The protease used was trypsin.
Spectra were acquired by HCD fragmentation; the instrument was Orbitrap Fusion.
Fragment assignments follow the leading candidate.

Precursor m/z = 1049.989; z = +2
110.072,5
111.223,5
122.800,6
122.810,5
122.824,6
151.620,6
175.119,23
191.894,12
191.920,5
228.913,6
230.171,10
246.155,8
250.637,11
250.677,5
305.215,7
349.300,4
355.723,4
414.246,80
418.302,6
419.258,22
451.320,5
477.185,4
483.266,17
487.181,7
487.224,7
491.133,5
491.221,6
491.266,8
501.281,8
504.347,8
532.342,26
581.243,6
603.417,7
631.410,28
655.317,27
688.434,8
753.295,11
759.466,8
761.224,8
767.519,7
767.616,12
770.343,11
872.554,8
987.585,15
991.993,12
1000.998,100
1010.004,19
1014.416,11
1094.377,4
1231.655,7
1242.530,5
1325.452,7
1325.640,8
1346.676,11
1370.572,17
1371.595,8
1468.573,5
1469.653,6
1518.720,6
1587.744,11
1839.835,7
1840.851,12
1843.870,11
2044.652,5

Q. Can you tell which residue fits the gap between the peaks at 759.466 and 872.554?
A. A gap of 113.088 fits leucine or isoleucine (L/I), residue mass 113.084.

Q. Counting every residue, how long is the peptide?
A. Peptide length = 17 residues.

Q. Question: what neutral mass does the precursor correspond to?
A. Mass (neutral) 2097.963 Da, computed as (m/z − 1.00728) × 2.

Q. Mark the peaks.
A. 175.119 [y1], 246.155 [y2], 305.215 [intact tag], 414.246 [y4], 419.258 [b1], 483.266 [y5-H3PO4], 504.347 [a2], 532.342 [b2], 581.243 [y5], 603.417 [a3], 631.410 [b3], 655.317 [y7-H3PO4], 688.434 [b4], 753.295 [y7], 759.466 [b5], 770.343 [y8-H3PO4], 872.554 [b6], 987.585 [b7], 1000.998 [precursor-H3PO4++], 1014.416 [y10-H3PO4], 1094.377 [y10-H2O], 1231.655 [b9], 1242.530 [y12-H3PO4], 1346.676 [b10], 1370.572 [y14-H3PO4], 1468.573 [y14], 1469.653 [y15-H3PO4], 1518.720 [b12], 1587.744 [b13-H3PO4]

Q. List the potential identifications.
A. (+304.21)-NLVGALDEDDGDS(+79.97)PAAR, probability 0.99